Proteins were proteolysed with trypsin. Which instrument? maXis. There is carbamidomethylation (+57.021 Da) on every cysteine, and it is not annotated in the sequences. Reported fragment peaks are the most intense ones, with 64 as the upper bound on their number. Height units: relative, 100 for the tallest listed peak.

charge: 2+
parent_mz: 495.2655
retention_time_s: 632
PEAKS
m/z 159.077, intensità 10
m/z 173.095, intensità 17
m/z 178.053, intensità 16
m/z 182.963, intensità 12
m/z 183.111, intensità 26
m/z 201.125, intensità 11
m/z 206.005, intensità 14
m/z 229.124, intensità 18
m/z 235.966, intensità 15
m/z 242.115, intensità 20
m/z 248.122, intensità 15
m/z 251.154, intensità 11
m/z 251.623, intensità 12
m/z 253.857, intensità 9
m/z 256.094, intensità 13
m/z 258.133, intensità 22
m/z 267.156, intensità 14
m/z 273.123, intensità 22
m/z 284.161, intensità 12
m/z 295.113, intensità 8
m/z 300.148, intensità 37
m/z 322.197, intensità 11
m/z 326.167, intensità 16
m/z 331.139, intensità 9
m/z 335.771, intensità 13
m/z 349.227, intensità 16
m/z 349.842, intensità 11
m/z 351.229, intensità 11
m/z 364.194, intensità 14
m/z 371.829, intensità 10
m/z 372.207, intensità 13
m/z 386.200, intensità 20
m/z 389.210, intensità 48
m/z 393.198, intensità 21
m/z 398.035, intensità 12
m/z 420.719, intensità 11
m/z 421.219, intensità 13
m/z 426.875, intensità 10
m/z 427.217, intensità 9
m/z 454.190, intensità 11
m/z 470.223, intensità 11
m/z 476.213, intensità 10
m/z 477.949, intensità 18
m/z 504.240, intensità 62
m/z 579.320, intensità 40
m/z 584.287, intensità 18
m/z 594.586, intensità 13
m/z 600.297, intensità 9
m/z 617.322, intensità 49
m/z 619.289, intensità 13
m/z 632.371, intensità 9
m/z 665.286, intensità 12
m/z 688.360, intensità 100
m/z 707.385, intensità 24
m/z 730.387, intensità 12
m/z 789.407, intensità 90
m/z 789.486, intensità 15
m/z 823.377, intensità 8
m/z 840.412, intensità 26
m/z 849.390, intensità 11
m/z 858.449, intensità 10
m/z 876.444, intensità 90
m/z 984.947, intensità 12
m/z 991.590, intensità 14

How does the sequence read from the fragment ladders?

The precursor's neutral mass is 988.516 Da, given m/z 495.2655 and charge 2+.

y series, read from the C-terminus, starting from water plus a proton (19.018):
y ion 389.210: +370.192 = an unassigned stretch
y ion 504.240: +115.030 = D
y ion 617.322: +113.082 = L/I
y ion 688.360: +71.038 = A
y ion 789.407: +101.047 = T
y ion 876.444: +87.037 = S
Spacing between the final y ion and MH+: 113.08 = L/I

Partial sequence: LSTALD<370.192>. Leu and Ile weigh the same, so both are written L.

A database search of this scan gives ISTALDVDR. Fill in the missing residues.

370.192 = VDR (calculated 370.196)
Peptide mass: 988.519 Da (calculated).

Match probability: 99%
Peak identities: b2-H2O at 183.111, b2 at 201.125, b3-H2O at 284.161, y7-H2O(2+) at 386.200, y3 at 389.210, y4 at 504.240, y5-NH3 at 600.297, y5 at 617.322, y6 at 688.360, y7 at 789.407, y8 at 876.444